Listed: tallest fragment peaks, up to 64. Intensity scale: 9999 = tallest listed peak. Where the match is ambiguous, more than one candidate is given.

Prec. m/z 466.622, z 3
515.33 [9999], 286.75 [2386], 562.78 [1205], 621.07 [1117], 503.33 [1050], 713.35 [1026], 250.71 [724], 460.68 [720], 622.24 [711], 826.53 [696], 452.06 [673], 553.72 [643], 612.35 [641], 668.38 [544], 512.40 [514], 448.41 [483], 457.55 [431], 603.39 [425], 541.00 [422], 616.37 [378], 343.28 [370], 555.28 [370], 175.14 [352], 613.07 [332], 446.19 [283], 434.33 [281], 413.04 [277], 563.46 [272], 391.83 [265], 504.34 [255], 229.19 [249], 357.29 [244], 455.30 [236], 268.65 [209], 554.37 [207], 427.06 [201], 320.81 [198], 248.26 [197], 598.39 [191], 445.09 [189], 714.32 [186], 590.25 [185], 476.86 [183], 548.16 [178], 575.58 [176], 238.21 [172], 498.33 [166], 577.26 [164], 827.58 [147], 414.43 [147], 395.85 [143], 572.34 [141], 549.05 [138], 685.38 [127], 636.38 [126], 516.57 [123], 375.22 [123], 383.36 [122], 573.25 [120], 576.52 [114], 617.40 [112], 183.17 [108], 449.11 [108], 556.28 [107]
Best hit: [+229.1629]-ARDIPLGATVR
Match probability: 99%
Calculated monoisotopic mass: 1396.8353 Da | Bonds covered: 9 of 10 | Protein: Protein PALS1 (PALS1, Q8N3R9) | Location: 262-272
Identified fragments:
175.14 → y1
446.19 → y4
503.33 → y5
616.37 → y6
713.35 → y7
826.53 → y8
229.19 → b2²⁺
286.75 → b3²⁺
343.28 → b4²⁺
391.83 → b5²⁺
448.41 → b6²⁺
512.40 → b8²⁺
562.78 → b9²⁺
612.35 → b10²⁺
555.28 → b3-NH3
668.38 → b4-NH3
504.34 → y5 M+1
556.28 → b3-NH3 M+1
617.40 → y6 M+1
714.32 → y7 M+1
827.58 → y8 M+1

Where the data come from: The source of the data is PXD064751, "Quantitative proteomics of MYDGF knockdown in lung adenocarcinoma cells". Source organism: Homo sapiens. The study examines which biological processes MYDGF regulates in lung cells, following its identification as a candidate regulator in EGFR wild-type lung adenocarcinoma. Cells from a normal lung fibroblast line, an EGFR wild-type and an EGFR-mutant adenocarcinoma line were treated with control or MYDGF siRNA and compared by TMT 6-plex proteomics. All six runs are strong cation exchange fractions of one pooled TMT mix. The enzyme used for digestion was trypsin. The peptide ions were fragmented by CID; the mass spectrometer was Orbitrap Fusion Lumos. MS2 resolution: low (0.5 m/z tolerance).